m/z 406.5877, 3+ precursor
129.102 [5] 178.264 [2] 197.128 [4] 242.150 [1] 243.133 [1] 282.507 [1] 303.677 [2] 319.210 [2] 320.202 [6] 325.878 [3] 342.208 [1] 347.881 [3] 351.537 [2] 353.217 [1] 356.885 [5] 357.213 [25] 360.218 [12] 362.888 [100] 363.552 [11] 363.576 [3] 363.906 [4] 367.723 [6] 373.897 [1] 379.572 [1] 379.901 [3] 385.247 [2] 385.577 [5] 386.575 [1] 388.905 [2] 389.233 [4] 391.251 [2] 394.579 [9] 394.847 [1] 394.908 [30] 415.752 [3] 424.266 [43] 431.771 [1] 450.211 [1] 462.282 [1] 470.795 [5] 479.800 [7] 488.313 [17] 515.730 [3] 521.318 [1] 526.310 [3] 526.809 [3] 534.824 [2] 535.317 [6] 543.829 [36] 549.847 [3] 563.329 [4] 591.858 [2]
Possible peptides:
1. EIKKRFRQL (firm, 99%)
Mods: none | Formula: C55H96N18O13 | Monoisotopic mass: 1216.7404 Da | Mass error: +0.7 ppm | Share of listed intensity explained: 37% | Source protein: DnaJ homolog subfamily C member 8 (DNAJC8, O75937) | Location: 72-80 | Species: Homo sapiens | Neutral mass: 1216.741 Da
Fragment assignments: 242.150 = y2-H2O; 243.133 = b2; 319.210 = b5-H2O^2+; 325.878 = y7^3+; 353.217 = b3-H2O; 360.218 = y5^2+; 363.576 = y8^3+; 363.906 = y8^3+ M+1; 415.752 = y6-NH3^2+; 424.266 = y6^2+; 470.795 = b7-H2O^2+; 479.800 = b7^2+; 488.313 = y7^2+; 534.824 = b8-H2O^2+; 535.317 = b8-NH3^2+; 543.829 = b8^2+; 563.329 = y4

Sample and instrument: This sample is of Homo sapiens origin. Conditions of this sample: material: brain tumor tissue; clinical group: medulloblastoma; extract: HLA class I immunoprecipitation (W6/32). The spectra come from peptides that were not subjected to protease digestion. Instrument: Orbitrap Fusion Lumos, CID.